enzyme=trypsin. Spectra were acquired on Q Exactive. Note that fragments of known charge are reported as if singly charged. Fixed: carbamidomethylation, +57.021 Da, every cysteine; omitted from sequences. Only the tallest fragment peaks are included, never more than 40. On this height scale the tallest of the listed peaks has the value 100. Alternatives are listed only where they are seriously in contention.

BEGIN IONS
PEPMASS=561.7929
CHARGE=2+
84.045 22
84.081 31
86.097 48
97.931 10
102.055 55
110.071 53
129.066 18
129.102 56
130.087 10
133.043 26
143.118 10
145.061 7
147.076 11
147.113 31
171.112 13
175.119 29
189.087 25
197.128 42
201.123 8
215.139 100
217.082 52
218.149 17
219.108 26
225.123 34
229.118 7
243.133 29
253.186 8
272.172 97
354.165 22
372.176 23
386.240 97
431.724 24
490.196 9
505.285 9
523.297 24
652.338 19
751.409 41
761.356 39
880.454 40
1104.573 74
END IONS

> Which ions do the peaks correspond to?
- 215.139: a2
- 386.240: y4
- 129.102: y1-H2O
- 102.055: a1
- 110.071: imm(H)
- 86.097: imm(L/I)
- 751.409: y7
- 880.454: y8
- 225.123: b2-H2O
- 84.081: imm(K-NH3)
- 147.113: y1
- 243.133: b2
- 431.724: y8-H2O 2+
- 523.297: y5
- 372.176: b3
- 354.165: b3-H2O
- 84.045: imm(E-H2O)
- 652.338: y6
- 218.149: y2
- 130.087: y1-NH3
- 201.123: y2-NH3
- 229.118: internal EV

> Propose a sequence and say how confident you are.
ELEVEHPAAK
Reliability: almost certain